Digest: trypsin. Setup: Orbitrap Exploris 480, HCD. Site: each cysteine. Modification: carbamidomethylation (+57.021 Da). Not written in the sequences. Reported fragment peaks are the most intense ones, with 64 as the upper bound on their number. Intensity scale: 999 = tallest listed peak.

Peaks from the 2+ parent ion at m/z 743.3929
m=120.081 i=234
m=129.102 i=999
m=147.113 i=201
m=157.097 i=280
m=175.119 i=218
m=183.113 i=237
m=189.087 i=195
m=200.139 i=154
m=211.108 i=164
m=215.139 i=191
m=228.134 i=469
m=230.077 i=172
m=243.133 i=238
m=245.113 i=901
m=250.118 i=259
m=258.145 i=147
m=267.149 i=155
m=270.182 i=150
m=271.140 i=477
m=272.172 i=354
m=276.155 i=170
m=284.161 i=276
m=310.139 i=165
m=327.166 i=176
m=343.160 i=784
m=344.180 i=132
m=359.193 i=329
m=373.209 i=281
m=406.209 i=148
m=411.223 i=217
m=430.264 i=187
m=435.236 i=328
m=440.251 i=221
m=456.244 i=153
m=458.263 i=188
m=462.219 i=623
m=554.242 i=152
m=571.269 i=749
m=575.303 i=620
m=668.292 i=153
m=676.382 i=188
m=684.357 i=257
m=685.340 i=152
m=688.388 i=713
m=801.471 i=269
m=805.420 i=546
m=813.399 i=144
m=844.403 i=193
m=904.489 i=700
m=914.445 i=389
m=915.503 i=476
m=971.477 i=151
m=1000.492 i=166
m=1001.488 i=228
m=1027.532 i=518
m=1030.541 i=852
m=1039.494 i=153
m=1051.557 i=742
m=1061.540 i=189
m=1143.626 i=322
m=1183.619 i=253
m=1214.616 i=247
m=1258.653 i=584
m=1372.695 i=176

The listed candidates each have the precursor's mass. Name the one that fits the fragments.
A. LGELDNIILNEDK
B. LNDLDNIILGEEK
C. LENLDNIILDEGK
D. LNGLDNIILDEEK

B
Matching b and y ions: 2 for A, 15 for B, 3 for C and 5 for D.

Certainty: 99%
Matched peaks: 129.102 [y1-H2O], 1030.541 [y9], 343.160 [b3], 571.269 [b5], 688.388 [y6], 462.219 [y4], 575.303 [y5], 1258.653 [y11], 228.134 [b2], 1143.626 [y10], 801.471 [y7], 147.113 [y1], 458.263 [y8++], 1372.695 [y12], 276.155 [y2], 211.108 [b2-NH3], 200.139 [a2], 456.244 [b4], 668.292 [b6-NH3], 554.242 [b5-NH3], 258.145 [y2-H2O]
Apparently also in the isolation window: GVNYFVEQIYPR (2+), giving 157.097 [b2], 175.119 [y1], 271.140 [b3], 272.172 [y2], 435.236 [y3], 676.382 [y5], 805.420 [y6], 904.489 [y7], 1051.557 [y8], 1214.616 [y9]